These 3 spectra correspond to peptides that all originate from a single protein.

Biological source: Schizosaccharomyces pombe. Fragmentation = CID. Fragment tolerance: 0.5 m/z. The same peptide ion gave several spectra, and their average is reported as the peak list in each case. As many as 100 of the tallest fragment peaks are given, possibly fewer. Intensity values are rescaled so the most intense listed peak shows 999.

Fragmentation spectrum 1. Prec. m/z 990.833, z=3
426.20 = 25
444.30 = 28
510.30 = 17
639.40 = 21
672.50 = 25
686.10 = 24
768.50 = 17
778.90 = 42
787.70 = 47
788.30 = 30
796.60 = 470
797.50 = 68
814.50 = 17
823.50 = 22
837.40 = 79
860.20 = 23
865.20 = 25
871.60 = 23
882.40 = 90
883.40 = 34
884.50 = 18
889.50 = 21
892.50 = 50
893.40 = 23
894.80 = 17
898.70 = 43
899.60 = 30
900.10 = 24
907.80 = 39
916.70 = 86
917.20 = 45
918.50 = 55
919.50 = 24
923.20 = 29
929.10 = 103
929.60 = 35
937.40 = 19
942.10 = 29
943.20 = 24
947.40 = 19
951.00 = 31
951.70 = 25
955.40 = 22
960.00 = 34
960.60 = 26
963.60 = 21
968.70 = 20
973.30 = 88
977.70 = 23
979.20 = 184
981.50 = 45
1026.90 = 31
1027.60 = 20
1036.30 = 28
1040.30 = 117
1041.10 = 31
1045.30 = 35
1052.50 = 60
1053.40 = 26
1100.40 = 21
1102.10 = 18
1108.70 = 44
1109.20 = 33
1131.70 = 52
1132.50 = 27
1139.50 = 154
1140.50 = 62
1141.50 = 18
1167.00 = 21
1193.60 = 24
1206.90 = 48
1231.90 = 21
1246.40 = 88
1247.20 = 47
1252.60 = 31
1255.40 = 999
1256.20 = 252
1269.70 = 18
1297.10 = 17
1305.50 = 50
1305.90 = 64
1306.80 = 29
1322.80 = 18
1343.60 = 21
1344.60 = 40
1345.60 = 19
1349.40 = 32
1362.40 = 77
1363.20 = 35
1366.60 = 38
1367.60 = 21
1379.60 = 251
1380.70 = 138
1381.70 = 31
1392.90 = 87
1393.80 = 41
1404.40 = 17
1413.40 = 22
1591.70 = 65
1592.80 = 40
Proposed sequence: SVSSTPPVHPPPPVPQNLSAVNEEFDTK - confident, 99%
Assigned peaks:
| m/z | ion |
|---|---|
| 510.30 | y4 |
| 796.60 | y14++ |
| 882.40 | y7 |
| 883.40 | y7 isotope |
| 892.50 | b9 |
| 893.40 | b9 isotope |
| 916.70 | b18++ |
| 929.10 | y26+++ |
| 960.00 | b19++ |
| 981.50 | y8 |
| 1040.30 | y19++ |
| 1052.50 | y9 |
| 1053.40 | y9 isotope |
| 1108.70 | y20++ |
| 1139.50 | y10 |
| 1140.50 | y10 isotope |
| 1246.40 | y23-H2O++ |
| 1252.60 | y11 |
| 1255.40 | y23++ |
| 1366.60 | y12 |
| 1367.60 | y12 isotope |
| 1379.60 | b14 |
| 1380.70 | b14 isotope |
| 1392.90 | y26++ |
| 1591.70 | y14 |
| 1592.80 | y14 isotope |

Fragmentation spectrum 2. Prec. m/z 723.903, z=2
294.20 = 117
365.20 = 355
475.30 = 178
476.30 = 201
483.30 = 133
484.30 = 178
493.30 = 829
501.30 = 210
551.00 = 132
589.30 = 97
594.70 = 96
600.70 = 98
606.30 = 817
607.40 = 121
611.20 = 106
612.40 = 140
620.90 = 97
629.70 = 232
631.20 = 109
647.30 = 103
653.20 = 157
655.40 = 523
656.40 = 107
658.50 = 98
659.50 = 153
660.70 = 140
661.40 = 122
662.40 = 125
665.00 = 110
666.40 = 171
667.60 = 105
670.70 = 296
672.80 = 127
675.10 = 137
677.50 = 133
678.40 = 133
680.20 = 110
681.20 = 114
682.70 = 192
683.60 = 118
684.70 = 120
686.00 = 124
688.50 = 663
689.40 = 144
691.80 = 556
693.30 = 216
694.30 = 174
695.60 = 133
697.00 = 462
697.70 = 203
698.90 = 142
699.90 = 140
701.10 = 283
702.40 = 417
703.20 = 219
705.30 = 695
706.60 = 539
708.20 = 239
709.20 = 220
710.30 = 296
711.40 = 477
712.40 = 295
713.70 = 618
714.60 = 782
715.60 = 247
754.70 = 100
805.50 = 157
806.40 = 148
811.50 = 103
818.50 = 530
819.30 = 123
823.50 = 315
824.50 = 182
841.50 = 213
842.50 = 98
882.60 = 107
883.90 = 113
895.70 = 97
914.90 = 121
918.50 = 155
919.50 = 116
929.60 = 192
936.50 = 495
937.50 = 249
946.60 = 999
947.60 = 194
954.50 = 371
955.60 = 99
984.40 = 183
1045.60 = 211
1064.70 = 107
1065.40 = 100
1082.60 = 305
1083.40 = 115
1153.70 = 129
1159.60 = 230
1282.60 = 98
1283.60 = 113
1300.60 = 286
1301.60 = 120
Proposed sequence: STVNVQVLLQAM[Oxidation]K - confident, 99%
Assigned peaks:
| m/z | ion |
|---|---|
| 294.20 | y2 |
| 365.20 | y3 |
| 483.30 | b5-H2O |
| 484.30 | b5-NH3 |
| 493.30 | y4 |
| 501.30 | b5 |
| 589.30 | y5-NH3 |
| 606.30 | y5 |
| 607.40 | y5 isotope |
| 711.40 | b7-NH3 |
| 714.60 | parent-H2O++ |
| 818.50 | y7 |
| 823.50 | b8-H2O |
| 824.50 | b8-H2O isotope |
| 841.50 | b8 |
| 842.50 | b8 isotope |
| 936.50 | b9-H2O |
| 946.60 | y8 |
| 947.60 | y8 isotope |
| 954.50 | b9 |
| 955.60 | b9 isotope |
| 1045.60 | y9 |
| 1082.60 | b10 |
| 1083.40 | b10 isotope |
| 1153.70 | b11 |
| 1159.60 | y10 |
| 1300.60 | b12 |
| 1301.60 | b12 isotope |

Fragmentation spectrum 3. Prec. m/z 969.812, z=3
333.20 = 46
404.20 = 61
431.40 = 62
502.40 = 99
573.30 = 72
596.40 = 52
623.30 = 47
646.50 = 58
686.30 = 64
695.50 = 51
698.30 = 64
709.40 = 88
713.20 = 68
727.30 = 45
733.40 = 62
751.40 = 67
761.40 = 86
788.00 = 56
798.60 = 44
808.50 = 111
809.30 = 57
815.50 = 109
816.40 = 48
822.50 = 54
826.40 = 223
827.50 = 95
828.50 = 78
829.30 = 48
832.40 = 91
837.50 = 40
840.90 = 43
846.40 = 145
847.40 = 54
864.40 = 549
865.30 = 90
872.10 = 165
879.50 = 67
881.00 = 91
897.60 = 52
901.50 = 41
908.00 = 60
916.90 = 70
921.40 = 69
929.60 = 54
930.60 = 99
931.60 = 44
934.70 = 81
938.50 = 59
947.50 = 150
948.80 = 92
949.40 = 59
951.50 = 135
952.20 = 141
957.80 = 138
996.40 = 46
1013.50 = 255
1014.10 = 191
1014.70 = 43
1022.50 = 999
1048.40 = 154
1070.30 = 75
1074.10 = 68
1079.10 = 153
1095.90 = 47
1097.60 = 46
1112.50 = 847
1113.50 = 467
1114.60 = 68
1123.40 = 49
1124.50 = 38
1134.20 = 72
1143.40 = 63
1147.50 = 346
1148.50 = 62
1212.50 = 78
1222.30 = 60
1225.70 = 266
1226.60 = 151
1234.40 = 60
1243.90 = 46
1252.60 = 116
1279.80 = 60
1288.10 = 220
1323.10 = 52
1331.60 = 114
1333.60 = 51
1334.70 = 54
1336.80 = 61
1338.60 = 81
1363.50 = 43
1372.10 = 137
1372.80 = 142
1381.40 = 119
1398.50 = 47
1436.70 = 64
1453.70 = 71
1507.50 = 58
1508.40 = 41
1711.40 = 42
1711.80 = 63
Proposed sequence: STFESAQIPDASVVQTVVTDADNGAASVK - confident, 99%
Assigned peaks:
| m/z | ion |
|---|---|
| 333.20 | y3 |
| 404.20 | y4 |
| 623.30 | b6 |
| 751.40 | b7 |
| 761.40 | y8 |
| 788.00 | y16++ |
| 832.40 | y9 |
| 837.50 | y17++ |
| 846.40 | b8-H2O |
| 864.40 | b8 |
| 865.30 | b8 isotope |
| 872.10 | b17-H2O++ or y18-H2O++ |
| 881.00 | y18++ or b17++ |
| 930.60 | b18++ |
| 947.50 | y10 |
| 1013.50 | y21-H2O++ |
| 1022.50 | y21++ |
| 1048.40 | y11 |
| 1074.10 | b21++ |
| 1079.10 | y22++ |
| 1147.50 | y12 or b11 |
| 1222.30 | y25++ |
| 1252.60 | b25++ |
| 1288.10 | b26++ |
| 1331.60 | b27++ |
| 1333.60 | b13 |
| 1372.10 | b28-H2O++ |
| 1381.40 | b28++ |

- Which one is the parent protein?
  Vesicle-associated membrane protein-associated protein scs2 (scs2, O60119).

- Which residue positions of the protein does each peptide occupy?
  STVNVQVLLQAMK (58-70), STFESAQIPDASVVQTVVTDADNGAASVK (198-226), SVSSTPPVHPPPPVPQNLSAVNEEFDTK (265-292).

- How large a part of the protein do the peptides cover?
  The coverage comes to 70 of 383 residues, or 18%.